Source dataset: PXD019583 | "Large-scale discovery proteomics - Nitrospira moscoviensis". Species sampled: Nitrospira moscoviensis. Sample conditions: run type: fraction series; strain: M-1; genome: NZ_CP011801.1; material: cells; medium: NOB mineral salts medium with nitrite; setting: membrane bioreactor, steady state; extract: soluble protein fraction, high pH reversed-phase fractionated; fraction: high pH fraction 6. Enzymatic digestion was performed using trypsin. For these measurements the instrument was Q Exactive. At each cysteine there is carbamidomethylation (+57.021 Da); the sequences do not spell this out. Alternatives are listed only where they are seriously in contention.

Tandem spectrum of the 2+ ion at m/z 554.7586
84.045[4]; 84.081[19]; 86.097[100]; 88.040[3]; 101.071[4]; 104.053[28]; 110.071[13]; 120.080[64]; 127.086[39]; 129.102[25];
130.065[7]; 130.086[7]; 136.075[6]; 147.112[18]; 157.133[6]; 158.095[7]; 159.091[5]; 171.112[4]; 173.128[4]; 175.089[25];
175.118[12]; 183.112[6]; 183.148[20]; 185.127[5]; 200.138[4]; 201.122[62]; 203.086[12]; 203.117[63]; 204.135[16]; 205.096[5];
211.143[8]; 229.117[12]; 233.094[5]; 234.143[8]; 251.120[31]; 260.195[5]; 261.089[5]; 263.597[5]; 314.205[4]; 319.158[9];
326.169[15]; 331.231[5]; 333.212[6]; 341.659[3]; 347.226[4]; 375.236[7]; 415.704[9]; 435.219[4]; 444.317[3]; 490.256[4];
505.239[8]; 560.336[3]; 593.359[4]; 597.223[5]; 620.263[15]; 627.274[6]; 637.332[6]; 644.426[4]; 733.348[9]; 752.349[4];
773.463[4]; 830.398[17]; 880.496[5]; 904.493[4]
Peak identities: 147.112 y1, 204.135 y2, 319.158 y3, 505.239 y4, 620.263 y5, 733.348 y6, 830.398 y7, 415.704 y7++, 129.102 y1-H2O, 130.086 y1-NH3, 251.120 a2, 183.148 int PL-CO, 201.122 int LD-CO, 211.143 int PL, 229.117 int LD, 326.169 int PLD, 627.274 int PLDWD, 84.081 Imm-K-NH3, 86.097 Imm-L/I, 88.040 Imm-D, 104.053 Imm-M, 120.080 Imm-F, 159.091 Imm-W
Shortlist:
- FMPLDWDGK | 0.99
Elemental formula: C52H73N11O14S | Matched intensity: 60% | Backbone bonds with an ion: 7 of 8 | From protein: Phosphoglucomutase (pgm, A0A0K2GD12) | Protein positions: 268-276 | Taxon: Nitrospira moscoviensis | Measured neutral mass: 1107.503 Da